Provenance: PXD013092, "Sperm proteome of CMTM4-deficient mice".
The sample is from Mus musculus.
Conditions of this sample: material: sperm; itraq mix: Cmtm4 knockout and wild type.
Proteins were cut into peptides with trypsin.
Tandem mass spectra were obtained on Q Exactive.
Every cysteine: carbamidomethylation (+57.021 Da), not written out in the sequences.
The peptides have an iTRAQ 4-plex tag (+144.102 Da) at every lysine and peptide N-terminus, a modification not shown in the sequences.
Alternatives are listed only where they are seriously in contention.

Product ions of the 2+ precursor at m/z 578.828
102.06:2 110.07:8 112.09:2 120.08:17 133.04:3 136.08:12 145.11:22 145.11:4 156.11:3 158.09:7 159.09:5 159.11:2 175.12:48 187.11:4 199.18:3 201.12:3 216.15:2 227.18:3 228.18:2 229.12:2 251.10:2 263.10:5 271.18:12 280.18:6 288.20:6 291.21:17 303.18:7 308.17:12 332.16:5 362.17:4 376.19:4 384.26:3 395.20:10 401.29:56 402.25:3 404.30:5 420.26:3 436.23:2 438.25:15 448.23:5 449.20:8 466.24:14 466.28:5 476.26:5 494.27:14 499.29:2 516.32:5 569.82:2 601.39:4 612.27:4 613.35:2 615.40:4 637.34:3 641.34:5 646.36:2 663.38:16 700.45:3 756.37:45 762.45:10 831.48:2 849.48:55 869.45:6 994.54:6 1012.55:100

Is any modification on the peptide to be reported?
Modifications to report: none.

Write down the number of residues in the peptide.
It has 8 residues.

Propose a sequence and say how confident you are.
YSVFDILR
How sure: 99%

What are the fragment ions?
R-NH3 immonium 112.09 | F immonium 120.08 | Y immonium 136.08 | tag ion 145.11 | y1-NH3 158.09 | int. SV-CO 159.11 | y1 175.12 | int. SV 187.11 | int. IL-CO 199.18 | int. DI-CO 201.12 | int. IL 227.18 | int. DI 229.12 | int. FD 263.10 | y2-NH3 271.18 | a1 280.18 | y2 288.20 | b1 308.17 | int. VFD 362.17 | int. FDI 376.19 | y3-NH3 384.26 | b2 395.20 | y3 401.29 | int. SVFD 449.20 | a3 466.28 | b3-H2O 476.26 | b3 494.27 | y4-NH3 499.29 | y4 516.32 | precursor-H2O^2 569.82 | a4 613.35 | b4 641.34 | y5-NH3 646.36 | y5 663.38 | b5 756.37 | y6 762.45 | y7-H2O 831.48 | y7 849.48 | b6 869.45

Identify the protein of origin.
Membrane metallo-endopeptidase-like 1 (Mmel1, Q9JLI3), residues 122 to 129.

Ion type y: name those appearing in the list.
y1, y2, y3, y4, y5, y6 and y7.

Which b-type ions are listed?
b1, b2, b3, b4, b5 and b6.

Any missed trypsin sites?
Zero missed sites.